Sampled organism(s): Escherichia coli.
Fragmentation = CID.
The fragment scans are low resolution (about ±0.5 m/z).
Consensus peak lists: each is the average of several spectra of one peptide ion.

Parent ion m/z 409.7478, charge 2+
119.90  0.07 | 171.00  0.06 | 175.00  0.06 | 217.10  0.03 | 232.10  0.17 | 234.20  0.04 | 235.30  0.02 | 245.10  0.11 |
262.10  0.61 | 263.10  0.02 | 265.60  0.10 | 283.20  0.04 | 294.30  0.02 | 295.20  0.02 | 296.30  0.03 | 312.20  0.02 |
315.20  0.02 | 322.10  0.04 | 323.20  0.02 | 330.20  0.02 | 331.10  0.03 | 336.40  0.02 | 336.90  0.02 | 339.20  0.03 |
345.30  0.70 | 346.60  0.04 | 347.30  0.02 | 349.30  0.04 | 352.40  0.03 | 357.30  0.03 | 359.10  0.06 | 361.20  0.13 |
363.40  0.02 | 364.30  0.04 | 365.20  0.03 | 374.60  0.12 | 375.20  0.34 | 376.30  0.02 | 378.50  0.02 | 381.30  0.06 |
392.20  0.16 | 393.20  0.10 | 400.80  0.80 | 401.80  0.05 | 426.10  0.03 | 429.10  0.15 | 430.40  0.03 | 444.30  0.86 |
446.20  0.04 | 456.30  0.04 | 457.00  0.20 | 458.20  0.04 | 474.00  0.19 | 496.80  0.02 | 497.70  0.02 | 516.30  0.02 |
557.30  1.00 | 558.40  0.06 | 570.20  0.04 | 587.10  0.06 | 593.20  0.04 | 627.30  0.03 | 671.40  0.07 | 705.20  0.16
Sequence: FNLVLGR (0.99)
Mods: none
Elemental formula: C38H63N11O9
Monoisotopic mass: 817.4810 Da
Intensity explained: 65%
Bond coverage: 6 of 6
Protein: Lactaldehyde dehydrogenase (aldA, P25553)
Taxon: Escherichia coli
What each peak is: 175.00 [y1] | 232.10 [y2] | 245.10 [b2-NH3] | 262.10 [b2] | 345.30 [y3] | 375.20 [b3] | 376.30 [b3 iso1] | 400.80 [p-H2O^2] | 444.30 [y4] | 446.20 [a4] | 456.30 [b4-H2O] | 557.30 [y5] | 558.40 [y5 iso1] | 627.30 [b6-NH3] | 671.40 [y6]